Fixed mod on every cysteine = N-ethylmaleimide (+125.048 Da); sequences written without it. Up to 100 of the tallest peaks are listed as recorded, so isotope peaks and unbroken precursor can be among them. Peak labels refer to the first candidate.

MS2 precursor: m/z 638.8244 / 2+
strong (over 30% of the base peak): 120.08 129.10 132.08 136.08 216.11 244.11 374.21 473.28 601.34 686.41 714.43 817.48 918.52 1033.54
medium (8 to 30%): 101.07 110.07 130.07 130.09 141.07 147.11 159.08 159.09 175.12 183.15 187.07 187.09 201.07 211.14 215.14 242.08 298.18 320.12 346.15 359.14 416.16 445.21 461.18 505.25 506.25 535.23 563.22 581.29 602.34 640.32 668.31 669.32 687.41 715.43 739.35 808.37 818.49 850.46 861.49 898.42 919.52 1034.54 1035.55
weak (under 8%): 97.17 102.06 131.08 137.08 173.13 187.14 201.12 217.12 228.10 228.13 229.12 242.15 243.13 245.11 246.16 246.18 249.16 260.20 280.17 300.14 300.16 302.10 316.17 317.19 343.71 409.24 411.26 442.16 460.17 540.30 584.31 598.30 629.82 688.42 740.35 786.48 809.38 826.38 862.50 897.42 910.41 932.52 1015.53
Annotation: y1 +R 175.12, y2 +A 246.16, y3 +A 317.19, y4 +G 374.21, y5 +V 473.28, y6 +Q 601.34, y7 +L 714.43, y8 +F 861.49, y9 +G 918.52, y10 +D 1033.54, b2 +GW 244.11, b3 +D 359.14, b4 +G 416.16, b5 +F 563.22, y6-NH3 584.31, y10-H2O 1015.53, a2 216.11, a5 535.23, parent-H2O²⁺ 629.82, int QV 228.13, int LQ 242.15, int DGF 320.12, immonium Q 101.07, immonium F 120.08, immonium W 159.09, a2+i 217.12, b2+i 245.11, y6+i 602.34, y7+i 715.43, y8+i 862.50, y9+i 919.52, y10+i 1034.54, y10+2i 1035.55
Leading candidate: GWDGFLQVGAAR
P(correct): 0.99
Mods: none; Molecular formula: C58H85N17O16; Calculated monoisotopic mass: 1275.6360 Da; Backbone bonds with an ion: 10 of 11; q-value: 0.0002; Species: Drosophila melanogaster; Stretches of unproven order: G1-W2

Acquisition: Organism of origin: Drosophila melanogaster. Sample conditions: strain: S2R+; material: cells; genotype: control knockdown (lacZ dsRNA). Cleavage enzyme: trypsin. Acquired on Q Exactive Plus with HCD.